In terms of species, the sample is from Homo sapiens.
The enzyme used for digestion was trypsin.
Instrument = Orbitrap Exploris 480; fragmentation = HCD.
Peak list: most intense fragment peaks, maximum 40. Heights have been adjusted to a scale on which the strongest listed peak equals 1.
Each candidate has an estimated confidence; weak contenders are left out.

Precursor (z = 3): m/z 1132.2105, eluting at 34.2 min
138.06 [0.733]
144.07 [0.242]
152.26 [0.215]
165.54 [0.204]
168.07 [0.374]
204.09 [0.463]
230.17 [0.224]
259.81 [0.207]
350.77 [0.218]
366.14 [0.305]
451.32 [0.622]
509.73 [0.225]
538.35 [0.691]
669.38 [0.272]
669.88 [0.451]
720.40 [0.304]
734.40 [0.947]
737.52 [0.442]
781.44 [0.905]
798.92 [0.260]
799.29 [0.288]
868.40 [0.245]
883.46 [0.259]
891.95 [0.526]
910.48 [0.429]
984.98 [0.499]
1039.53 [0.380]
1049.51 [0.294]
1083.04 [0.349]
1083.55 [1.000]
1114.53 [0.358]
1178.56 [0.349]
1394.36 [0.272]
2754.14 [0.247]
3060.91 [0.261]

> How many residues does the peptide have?
Residues: 23.

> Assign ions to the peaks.
451.32 = y1 +K[TMTpro] | 538.35 = y2 +S | 781.44 = y5 +GGE | 910.48 = y6 +E | 1039.53 = y7 +E | 737.52 = b1 +[TMTpro]-K[TMTpro] | 669.88 = b7++ | 734.40 = b8++ +E | 798.92 = b9++ +E | 891.95 = b11++ +GE | 984.98 = b13++ +GE | 1049.51 = b14++ +E | 1178.56 = b16++ +EE

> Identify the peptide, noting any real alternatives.
[TMTpro]-K[TMTpro]AEQGSEEEGEGEEEEEEGGESK[TMTpro]
Match confidence: very strong
Could also be: none found

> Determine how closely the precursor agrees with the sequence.
Taking 1132.2073 as the calculated m/z, the error equals +2.8 ppm.

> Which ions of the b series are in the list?
b1, b7, b8, b9, b11, b13, b14 and b16.

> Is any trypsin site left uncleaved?
Yes; the enzyme missed 1, after K1.

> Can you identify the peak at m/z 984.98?
At m/z 984.98: b13++, corresponding to the first 13 residues (KAEQGSEEEGEGE), charge 2+.